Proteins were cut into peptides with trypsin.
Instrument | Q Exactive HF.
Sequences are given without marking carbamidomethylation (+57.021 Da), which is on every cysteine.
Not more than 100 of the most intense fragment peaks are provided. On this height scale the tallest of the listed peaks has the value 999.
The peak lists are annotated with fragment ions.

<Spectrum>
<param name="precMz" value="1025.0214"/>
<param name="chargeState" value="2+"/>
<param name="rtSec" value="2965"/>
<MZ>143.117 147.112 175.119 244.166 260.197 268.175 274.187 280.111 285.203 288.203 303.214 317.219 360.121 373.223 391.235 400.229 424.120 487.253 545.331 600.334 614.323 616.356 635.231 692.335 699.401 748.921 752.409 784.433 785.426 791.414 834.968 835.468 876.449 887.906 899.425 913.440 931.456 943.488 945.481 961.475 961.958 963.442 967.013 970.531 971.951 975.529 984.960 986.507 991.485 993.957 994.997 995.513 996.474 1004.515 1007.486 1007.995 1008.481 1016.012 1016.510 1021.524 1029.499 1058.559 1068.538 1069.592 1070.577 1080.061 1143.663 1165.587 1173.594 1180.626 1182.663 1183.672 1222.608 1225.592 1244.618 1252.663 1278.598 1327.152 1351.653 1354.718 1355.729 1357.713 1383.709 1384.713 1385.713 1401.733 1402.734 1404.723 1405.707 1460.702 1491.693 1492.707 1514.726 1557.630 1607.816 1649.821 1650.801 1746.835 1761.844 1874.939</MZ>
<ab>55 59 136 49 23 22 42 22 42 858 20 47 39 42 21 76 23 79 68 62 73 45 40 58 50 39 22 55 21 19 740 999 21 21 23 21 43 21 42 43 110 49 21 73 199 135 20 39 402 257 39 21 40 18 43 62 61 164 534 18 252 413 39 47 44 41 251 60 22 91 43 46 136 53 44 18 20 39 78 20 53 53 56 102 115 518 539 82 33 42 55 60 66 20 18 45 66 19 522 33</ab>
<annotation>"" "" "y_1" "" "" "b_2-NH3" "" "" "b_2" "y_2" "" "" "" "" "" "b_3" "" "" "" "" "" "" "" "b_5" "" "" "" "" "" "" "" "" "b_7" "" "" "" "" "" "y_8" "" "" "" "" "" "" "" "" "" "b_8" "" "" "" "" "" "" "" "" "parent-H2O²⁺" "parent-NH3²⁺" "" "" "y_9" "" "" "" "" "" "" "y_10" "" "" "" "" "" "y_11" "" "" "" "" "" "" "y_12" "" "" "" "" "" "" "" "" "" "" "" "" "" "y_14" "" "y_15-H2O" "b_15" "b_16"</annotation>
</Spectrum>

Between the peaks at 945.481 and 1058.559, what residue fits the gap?
Subtraction gives 113.078, which matches the residue mass of leucine or isoleucine (L/I) (113.084).

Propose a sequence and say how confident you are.
KRDYEIADLNSQVNDLR
Reliability: 99%

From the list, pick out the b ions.
b2, b3, b5, b7, b8, b15 and b16.

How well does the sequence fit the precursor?
Calculated m/z 1025.0216 implies an error of -0.2 ppm.

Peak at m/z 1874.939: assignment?
The m/z 1874.939 peak is b_16, meaning the first 16 residues (KRDYEIADLNSQVNDL), charge 1+.